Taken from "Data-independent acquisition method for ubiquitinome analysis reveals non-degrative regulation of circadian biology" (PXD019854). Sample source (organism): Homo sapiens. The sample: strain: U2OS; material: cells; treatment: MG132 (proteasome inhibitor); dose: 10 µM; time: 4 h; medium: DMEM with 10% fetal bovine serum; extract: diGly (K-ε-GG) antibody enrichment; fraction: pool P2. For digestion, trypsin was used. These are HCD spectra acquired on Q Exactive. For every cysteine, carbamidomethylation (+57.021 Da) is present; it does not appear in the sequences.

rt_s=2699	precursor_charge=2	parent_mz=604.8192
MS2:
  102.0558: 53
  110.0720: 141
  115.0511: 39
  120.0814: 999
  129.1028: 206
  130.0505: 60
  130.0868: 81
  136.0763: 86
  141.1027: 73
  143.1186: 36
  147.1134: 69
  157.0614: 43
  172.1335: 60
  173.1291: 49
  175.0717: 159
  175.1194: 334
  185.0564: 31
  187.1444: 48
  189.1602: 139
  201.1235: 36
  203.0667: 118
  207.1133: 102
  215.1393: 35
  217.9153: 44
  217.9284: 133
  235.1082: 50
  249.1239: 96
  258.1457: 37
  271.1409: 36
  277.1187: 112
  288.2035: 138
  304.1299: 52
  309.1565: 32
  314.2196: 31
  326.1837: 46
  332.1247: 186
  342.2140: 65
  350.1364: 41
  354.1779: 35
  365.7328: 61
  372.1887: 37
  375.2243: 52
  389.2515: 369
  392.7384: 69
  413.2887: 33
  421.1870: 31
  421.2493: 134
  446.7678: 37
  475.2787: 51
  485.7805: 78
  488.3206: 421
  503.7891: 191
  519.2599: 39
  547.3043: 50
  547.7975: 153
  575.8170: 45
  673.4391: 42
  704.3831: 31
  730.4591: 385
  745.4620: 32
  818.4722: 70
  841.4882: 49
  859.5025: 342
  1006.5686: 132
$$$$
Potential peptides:
1. DSFEK[GG]VTLR: 0.99
Modified residues: a diglycine remnant of ubiquitin on K5; Chemical formula: C52H85N15O18; Calculated monoisotopic mass: 1207.6197 Da; Cleavages seen: 8 of 8; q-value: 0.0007; Source protein: Zinc finger protein 675 (ZNF675, Q8TD23); Residues: 93-101; Taxon: Homo sapiens; Order taken from the database: none
Assignments: immonium F (120.08) | y4 (488.32) | y5 (730.46) | y3 (389.25) | y6 (859.50) | y1 (175.12) | y7++ (503.79) | b3-H2O (332.12) | a2 (175.07) | y2 (288.20) | y6-H2O++ (421.25) | y7 (1006.57) | b2 (203.07) | FE internal (277.12) | SF-CO internal (207.11) | FE-CO internal (249.12) | K[GG]V internal (342.21) | y5++ (365.73) | immonium E (102.06) | y8++ (547.30) | SF internal (235.11) | y6-H2O (841.49) | VT-CO internal (173.13) | TL-CO internal (187.14) | b3 (350.14) | FEK[GG] internal (519.26) | EK[GG] internal (372.19) | VT internal (201.12) | TL internal (215.14) | EK[GG]-H2O internal (354.18) | b2-H2O (185.06) | K[GG]V-CO internal (314.22)